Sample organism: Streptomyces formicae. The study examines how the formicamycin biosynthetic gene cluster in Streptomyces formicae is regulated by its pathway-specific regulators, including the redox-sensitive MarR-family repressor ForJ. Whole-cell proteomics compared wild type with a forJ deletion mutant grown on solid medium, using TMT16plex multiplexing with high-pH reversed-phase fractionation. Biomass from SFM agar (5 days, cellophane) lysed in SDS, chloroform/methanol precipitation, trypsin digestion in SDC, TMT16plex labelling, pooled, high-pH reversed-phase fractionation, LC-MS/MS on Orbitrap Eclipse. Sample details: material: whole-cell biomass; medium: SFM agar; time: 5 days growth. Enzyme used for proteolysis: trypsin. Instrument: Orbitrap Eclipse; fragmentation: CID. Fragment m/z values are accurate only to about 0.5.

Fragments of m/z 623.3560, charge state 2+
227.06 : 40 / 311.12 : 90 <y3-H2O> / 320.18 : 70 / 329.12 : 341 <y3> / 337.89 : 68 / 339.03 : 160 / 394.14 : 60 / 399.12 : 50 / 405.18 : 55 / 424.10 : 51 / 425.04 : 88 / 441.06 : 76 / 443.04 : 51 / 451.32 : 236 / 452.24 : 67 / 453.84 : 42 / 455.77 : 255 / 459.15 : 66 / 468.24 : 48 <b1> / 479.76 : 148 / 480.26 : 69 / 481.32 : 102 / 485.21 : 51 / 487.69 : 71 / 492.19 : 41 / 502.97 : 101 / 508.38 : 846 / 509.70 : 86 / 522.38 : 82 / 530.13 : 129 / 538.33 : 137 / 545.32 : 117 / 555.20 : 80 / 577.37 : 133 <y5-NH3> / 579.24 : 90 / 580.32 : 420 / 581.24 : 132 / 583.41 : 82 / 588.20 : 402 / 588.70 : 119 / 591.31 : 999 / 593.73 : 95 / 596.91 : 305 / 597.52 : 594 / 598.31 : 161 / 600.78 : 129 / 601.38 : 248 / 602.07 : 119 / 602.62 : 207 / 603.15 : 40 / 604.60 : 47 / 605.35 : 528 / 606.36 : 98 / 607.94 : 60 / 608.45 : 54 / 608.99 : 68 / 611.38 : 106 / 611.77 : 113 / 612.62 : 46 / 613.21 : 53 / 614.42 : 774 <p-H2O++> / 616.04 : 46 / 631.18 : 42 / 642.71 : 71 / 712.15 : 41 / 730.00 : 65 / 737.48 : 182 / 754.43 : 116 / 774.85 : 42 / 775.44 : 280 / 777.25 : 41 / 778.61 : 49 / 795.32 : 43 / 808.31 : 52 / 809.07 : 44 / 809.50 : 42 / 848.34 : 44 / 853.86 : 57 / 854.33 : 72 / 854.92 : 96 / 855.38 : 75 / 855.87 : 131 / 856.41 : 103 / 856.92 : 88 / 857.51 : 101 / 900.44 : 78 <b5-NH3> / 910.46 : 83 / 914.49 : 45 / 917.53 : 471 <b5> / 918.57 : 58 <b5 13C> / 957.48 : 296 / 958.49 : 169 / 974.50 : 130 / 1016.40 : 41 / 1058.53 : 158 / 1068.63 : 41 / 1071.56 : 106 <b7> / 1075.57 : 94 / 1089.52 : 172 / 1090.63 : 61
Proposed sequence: [+304.2071]-YLAQHPGR
Reliability: 0.80
Could also be: anything else (confidence 0.20)
Measured neutral mass: 1244.697 Da